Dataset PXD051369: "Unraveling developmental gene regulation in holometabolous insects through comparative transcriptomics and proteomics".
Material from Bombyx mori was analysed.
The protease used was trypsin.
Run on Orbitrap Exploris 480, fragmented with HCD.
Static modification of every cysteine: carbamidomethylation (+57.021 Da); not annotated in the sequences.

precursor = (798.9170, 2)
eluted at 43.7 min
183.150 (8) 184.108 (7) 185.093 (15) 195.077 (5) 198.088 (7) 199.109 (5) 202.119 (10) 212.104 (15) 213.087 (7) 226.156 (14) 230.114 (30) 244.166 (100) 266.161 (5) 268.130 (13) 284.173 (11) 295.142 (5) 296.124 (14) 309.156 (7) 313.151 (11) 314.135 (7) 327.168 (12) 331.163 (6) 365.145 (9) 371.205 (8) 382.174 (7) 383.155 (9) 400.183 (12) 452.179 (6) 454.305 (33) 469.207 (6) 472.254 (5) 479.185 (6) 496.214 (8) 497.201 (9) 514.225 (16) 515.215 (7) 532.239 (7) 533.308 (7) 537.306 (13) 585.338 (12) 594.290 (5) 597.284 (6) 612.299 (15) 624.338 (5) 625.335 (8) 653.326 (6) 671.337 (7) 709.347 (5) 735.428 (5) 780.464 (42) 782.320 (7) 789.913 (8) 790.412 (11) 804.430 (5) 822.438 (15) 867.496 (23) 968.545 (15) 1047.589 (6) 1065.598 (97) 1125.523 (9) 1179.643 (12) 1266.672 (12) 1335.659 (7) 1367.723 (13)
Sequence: QTTSNPTSPTQPIPK (prob. 99%)
Mods: none; Elemental formula: C68H113N19O25; Error: +2.5 ppm; Intensity explained: 72%; Bonds covered: 9 of 14; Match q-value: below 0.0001; Neutral mass: 1595.819 Da
Annotated peaks:
183.150 (8)(unknown) 184.108 (7)(unknown) 185.093 (15)(int SP) 195.077 (5)(unknown) 198.088 (7)(unknown) 199.109 (5)(int PT) 202.119 (10)(a2) 212.104 (15)(b2-H2O) 213.087 (7)(b2-NH3) 226.156 (14)(y2-H2O) 230.114 (30)(b2) 244.166 (100)(y2) 266.161 (5)(unknown) 268.130 (13)(unknown) 284.173 (11)(unknown) 295.142 (5)(unknown) 296.124 (14)(unknown) 309.156 (7)(int PTQ-H2O) 313.151 (11)(b3-H2O) 314.135 (7)(b3-NH3) 327.168 (12)(int PTQ) 331.163 (6)(b3) 365.145 (9)(unknown) 371.205 (8)(unknown) 382.174 (7)(unknown) 383.155 (9)(unknown) 400.183 (12)(b4-H2O) 452.179 (6)(unknown) 454.305 (33)(y4) 469.207 (6)(unknown) 472.254 (5)(unknown) 479.185 (6)(unknown) 496.214 (8)(unknown) 497.201 (9)(unknown) 514.225 (16)(b5-H2O) 515.215 (7)(b5-NH3) 532.239 (7)(b5) 533.308 (7)(y10^2) 537.306 (13)(int PTQPI) 585.338 (12)(unknown) 594.290 (5)(unknown) 597.284 (6)(unknown) 612.299 (15)(int PTSPTQ) 624.338 (5)(unknown) 625.335 (8)(unknown) 653.326 (6)(unknown) 671.337 (7)(unknown) 709.347 (5)(unknown) 735.428 (5)(unknown) 780.464 (42)(y7) 782.320 (7)(unknown) 789.913 (8)(precursor-H2O^2) 790.412 (11)(precursor-NH3^2) 804.430 (5)(unknown) 822.438 (15)(unknown) 867.496 (23)(y8) 968.545 (15)(y9) 1047.589 (6)(y10-H2O) 1065.598 (97)(y10) 1125.523 (9)(b11-H2O) 1179.643 (12)(y11) 1266.672 (12)(y12) 1335.659 (7)(b13-H2O) 1367.723 (13)(y13)